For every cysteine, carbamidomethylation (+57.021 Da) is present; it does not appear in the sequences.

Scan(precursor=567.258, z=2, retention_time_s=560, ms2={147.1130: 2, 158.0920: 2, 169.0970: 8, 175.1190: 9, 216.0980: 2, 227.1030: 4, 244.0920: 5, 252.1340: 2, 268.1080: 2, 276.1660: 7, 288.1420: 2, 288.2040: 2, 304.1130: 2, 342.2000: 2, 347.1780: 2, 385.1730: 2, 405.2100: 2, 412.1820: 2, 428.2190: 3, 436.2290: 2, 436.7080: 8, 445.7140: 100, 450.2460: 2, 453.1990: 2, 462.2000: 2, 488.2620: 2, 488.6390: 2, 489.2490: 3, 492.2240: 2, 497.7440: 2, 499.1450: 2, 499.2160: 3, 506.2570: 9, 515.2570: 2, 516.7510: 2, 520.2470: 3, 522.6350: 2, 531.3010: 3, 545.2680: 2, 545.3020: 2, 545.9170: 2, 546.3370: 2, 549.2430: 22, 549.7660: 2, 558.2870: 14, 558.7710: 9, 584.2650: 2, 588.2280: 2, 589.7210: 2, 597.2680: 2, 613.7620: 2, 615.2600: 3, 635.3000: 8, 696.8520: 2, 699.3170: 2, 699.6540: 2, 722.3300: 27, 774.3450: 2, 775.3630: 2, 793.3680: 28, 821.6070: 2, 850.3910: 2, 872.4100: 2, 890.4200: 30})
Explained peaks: {"175.1190": "y1 +R", "276.1660": "y2 +T", "405.2100": "y3 +E", "506.2570": "y4 +T", "635.3000": "y5 +E", "722.3300": "y6 +S", "793.3680": "y7 +A", "890.4200": "y8 +P", "445.7140": "y8++", "244.0920": "b3 +GGE", "412.1820": "b5 +PA", "499.2160": "b6 +S", "158.0920": "y1-NH3", "775.3630": "y7-H2O", "872.4100": "y8-H2O", "436.7080": "y8-H2O++", "216.0980": "a3", "169.0970": "internal PA", "227.1030": "internal EP", "385.1730": "internal EPAS", "615.2600": "internal PASETE"}
Match: GGEPASETETR (prob. 99%)
Modified residues: none | Theoretical neutral mass: 1132.4996 Da | Explained intensity: 67% | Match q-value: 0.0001 | From protein: Uncharacterized protein (TGME49_243460, S8FA25) | Location: 1836-1846 | Taxon: Toxoplasma gondii | Order not fixed by the main ion series: G1-E3

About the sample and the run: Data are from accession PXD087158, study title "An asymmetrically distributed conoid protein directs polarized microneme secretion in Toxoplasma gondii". Organism of origin: Toxoplasma gondii ME49. The sample: extract: streptavidin enrichment of biotinylated proteins, in-gel tryptic digest. Proteolysis was carried out with trypsin.